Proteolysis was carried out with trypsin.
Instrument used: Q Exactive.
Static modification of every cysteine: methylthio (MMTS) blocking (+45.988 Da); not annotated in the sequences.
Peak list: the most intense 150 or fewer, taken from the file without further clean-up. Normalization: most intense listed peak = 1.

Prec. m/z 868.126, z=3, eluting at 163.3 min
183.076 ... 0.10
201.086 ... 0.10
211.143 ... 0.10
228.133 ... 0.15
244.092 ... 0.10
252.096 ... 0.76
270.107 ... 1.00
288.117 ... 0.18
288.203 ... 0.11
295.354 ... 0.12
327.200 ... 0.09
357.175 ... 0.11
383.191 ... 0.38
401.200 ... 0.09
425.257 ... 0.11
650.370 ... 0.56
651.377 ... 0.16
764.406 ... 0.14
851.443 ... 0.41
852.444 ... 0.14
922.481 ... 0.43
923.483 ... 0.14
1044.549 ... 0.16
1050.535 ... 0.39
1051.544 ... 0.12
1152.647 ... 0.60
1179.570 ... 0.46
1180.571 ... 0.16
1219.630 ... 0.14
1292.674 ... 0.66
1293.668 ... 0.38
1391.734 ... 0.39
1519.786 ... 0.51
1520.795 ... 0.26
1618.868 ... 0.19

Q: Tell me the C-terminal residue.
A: R, that is, arginine.

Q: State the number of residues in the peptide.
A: 23 amino acid residues.

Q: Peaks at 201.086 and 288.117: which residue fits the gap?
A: The spacing of 87.031 matches serine (S), whose residue mass is 87.032.

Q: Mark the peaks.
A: 288.203 (y(2) +IR); 425.257 (y(3) +H); 650.370 (y(5) +PQ); 764.406 (y(6) +N); 851.443 (y(7) +S); 922.481 (y(8) +A); 1050.535 (y(9) +Q); 1179.570 (y(10) +E); 1292.674 (y(11) +L); 1391.734 (y(12) +V); 1519.786 (y(13) +Q); 1618.868 (y(14) +V); 1044.549 (y(18) 2+); 201.086 (b(2) +(+42.01)-AS); 288.117 (b(3) +S); 401.200 (b(4) +L); 183.076 (b(2)-H2O); 270.107 (b(3)-H2O); 383.191 (b(4)-H2O); 228.133 (int LN); 244.092 (int NE); 327.200 (int NLV); 357.175 (int LNE); 651.377 (y(5) M+1); 852.444 (y(7) M+1); 923.483 (y(8) M+1); 1051.544 (y(9) M+1); 1180.571 (y(10) M+1); 1293.668 (y(11) M+1); 1520.795 (y(13) M+1)

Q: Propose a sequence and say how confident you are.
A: (+42.01)-ASSLNELNLVQVLEQASNPQHIR
Est. probability: 0.99

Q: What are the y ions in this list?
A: y2, y3, y5, y6, y7, y8, y9, y10, y11, y12, y13, y14 and y18.